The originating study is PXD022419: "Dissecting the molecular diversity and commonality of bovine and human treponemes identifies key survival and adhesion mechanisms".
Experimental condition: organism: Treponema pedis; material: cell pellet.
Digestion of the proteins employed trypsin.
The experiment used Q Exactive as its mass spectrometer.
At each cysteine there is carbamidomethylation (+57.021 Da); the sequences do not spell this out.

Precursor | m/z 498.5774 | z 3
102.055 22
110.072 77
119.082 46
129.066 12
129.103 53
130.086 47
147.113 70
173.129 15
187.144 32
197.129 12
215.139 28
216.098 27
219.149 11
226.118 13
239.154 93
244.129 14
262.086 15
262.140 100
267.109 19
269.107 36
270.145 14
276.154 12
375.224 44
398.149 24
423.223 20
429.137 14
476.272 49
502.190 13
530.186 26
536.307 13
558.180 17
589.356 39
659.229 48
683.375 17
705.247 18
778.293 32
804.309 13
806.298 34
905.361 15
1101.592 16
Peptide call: TCMHEFVLTLDK
Posterior probability: 99%
Molecular formula: C65H104N16O20S2
Precursor mass error: +3.3 ppm
Explained intensity: 71%
Bond coverage: 10 of 11
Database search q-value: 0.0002
Measured neutral mass: 1492.710 Da
Labelled peaks:
102.055 22 imm(E)
110.072 77 imm(H)
119.082 46 n/a
129.066 12 n/a
129.103 53 y1-H2O
130.086 47 y1-NH3
147.113 70 y1
173.129 15 n/a
187.144 32 int LT-CO
197.129 12 int LT-H2O
215.139 28 int LT
216.098 27 n/a
219.149 11 n/a
226.118 13 n/a
239.154 93 n/a
244.129 14 y2-H2O
262.086 15 b2
262.140 100 y2
267.109 19 int HE
269.107 36 int MH
270.145 14 n/a
276.154 12 n/a
375.224 44 y3
398.149 24 int MHE
423.223 20 n/a
429.137 14 int CMH
476.272 49 y4
502.190 13 a4
530.186 26 b4
536.307 13 n/a
558.180 17 int CMHE
589.356 39 y5
659.229 48 b5
683.375 17 n/a
705.247 18 n/a
778.293 32 n/a
804.309 13 n/a
806.298 34 b6
905.361 15 b7
1101.592 16 y9